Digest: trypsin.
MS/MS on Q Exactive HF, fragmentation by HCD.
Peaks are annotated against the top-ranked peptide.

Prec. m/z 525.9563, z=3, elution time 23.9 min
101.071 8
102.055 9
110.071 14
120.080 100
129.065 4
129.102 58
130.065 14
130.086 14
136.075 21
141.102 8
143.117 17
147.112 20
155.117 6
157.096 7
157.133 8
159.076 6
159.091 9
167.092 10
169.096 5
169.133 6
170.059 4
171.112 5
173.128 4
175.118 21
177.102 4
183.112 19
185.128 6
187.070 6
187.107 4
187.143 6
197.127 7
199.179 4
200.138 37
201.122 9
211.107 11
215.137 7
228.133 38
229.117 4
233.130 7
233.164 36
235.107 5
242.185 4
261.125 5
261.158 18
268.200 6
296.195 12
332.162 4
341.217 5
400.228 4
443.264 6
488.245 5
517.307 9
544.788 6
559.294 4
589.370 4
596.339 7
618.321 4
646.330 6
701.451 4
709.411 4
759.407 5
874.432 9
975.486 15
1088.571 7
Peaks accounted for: 147.112 y1; 183.112 y3^2+; 559.294 y4; 646.330 y5; 759.407 y6; 874.432 y7; 975.486 y8; 488.245 y8^2+; 1088.571 y9; 544.788 y9^2+; 618.321 y10^2+; 228.133 b2; 341.217 b3; 129.102 y1-H2O; 130.086 y1-NH3; 201.122 y2-NH3; 211.107 b2-NH3; 200.138 a2; 187.143 LT-CO internal; 197.127 LT-H2O internal; 215.137 LT internal; 229.117 DL internal; 233.164 IF-CO internal; 261.158 IF internal; 110.071 imm H; 120.080 imm F
Top candidate: LNIFLTDLSH[+57.0215]FAK (0.90)
Mods: carbamidomethylation on H10
Formula: C74H114N18O20
Monoisotopic mass: 1574.8457 Da
Mass error: +0.9 ppm
Cleavages seen: 10 of 12
Residues whose order the peaks leave open: L1-N2, F11-A12